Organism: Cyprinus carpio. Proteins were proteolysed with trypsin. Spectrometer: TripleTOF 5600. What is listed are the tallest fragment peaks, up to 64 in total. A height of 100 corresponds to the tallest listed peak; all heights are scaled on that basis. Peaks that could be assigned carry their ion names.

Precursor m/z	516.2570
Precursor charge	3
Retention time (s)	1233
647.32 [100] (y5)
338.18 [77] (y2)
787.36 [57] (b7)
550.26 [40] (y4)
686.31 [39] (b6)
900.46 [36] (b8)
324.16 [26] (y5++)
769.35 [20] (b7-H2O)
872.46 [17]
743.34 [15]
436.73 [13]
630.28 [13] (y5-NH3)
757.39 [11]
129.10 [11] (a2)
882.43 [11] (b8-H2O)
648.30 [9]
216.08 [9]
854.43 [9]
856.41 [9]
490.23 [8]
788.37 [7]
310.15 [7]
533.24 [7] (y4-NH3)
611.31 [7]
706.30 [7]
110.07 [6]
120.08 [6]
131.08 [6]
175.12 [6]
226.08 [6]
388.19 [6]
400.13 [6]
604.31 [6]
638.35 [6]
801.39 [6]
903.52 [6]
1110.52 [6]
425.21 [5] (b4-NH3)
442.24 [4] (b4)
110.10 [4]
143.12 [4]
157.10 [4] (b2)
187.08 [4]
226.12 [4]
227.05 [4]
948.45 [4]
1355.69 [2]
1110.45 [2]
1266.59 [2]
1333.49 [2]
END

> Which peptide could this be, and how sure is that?
VGEREDTLPPDYR (0.99)

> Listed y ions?
y2, y4 and y5.

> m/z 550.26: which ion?
The signal at m/z 550.26 corresponds to y4, namely the last 4 residues (PDYR), charge 1+.

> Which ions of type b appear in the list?
b2, b4, b6, b7 and b8.

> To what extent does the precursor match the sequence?
The theoretical value, m/z 516.2547, yields a relative error of +4.4 ppm.